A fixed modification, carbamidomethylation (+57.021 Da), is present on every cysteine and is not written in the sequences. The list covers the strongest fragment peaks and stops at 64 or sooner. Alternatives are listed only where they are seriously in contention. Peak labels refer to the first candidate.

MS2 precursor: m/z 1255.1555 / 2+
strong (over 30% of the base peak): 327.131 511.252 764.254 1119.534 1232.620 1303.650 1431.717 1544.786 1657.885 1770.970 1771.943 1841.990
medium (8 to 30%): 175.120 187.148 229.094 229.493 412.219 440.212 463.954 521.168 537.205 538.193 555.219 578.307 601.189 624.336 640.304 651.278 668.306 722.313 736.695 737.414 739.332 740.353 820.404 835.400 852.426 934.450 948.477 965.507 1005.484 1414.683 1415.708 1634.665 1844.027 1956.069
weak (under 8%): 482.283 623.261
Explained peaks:
175.12 y1
229.09 b2
327.13 internal PND
511.25 internal PNDIA
537.21 b5-H2O
538.19 b5-NH3
555.22 b5
578.31 y4
624.34 internal PNDIAI
640.30 a6
651.28 b6-NH3
668.31 b6
722.31 b7-NH3
739.33 b7
820.40 y6
835.40 b8-NH3
852.43 b8
934.45 y7
948.48 b9-NH3
965.51 b9
1005.48 y8
1119.53 y9
1232.62 y10
1303.65 y11
1414.68 y12-NH3
1431.72 y12
1544.79 y13
1657.89 y14
1770.97 y15
1841.99 y16
Leading candidate: NNPNDIAILIQAINANNQQQFR (secure, 99%)
Precursor mass error: +5.2 ppm
Bond coverage: 15 of 21
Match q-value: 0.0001
Observed mass: 2508.296 Da
Order taken from the database: P3-D5, N17-Q18, Q19-F21

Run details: Sample details: organism: Plasmodium falciparum; strain: NF54; extract: streptavidin pull-down of biotinylated proteins; method: nanoLC-MS/MS Orbitrap Exploris 480 DDA positive mode. Proteolysis: trypsin. Fragmentation type: HCD.